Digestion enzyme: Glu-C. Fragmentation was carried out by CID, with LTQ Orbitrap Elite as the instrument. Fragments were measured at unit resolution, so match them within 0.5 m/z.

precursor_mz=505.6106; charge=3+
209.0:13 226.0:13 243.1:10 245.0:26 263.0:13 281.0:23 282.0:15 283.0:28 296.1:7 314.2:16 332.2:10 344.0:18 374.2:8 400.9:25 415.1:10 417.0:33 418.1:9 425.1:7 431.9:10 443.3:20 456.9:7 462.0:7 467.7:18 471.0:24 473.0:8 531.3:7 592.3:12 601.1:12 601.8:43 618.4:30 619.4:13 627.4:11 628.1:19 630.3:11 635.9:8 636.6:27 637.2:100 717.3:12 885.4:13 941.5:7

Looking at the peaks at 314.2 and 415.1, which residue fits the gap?
It works out to 100.9, which fits threonine (T) (residue mass 101.0).

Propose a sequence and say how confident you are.
NKATSKPAVSAKSPE
Confidence: very strong

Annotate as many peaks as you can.
226.0 = b2-NH3; 243.1 = b2; 245.0 = y2; 296.1 = b3-H2O; 314.2 = b3; 332.2 = y3; 415.1 = b4; 425.1 = y13^3+; 443.3 = y9^2+ or y4-NH3; 467.7 = y14^3+; 531.3 = y5; 592.3 = b12^2+ or y12-H2O^2+; 601.8 = y12^2+; 618.4 = y6; 619.4 = y6 isotope; 630.3 = b6; 635.9 = b13^2+; 637.2 = y13^2+; 717.3 = y7; 885.4 = y9

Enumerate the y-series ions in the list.
y2, y3, y5, y6, y7, y9, y12, y13 and y14.

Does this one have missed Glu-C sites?
Zero.

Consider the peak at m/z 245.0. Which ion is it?
The peak at m/z 245.0 belongs to y2, i.e. the last 2 residues (PE), charge 1+.

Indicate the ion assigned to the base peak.
At m/z 637.2 the ion is y13^2+, which denotes the last 13 residues (ATSKPAVSAKSPE), charge 2+.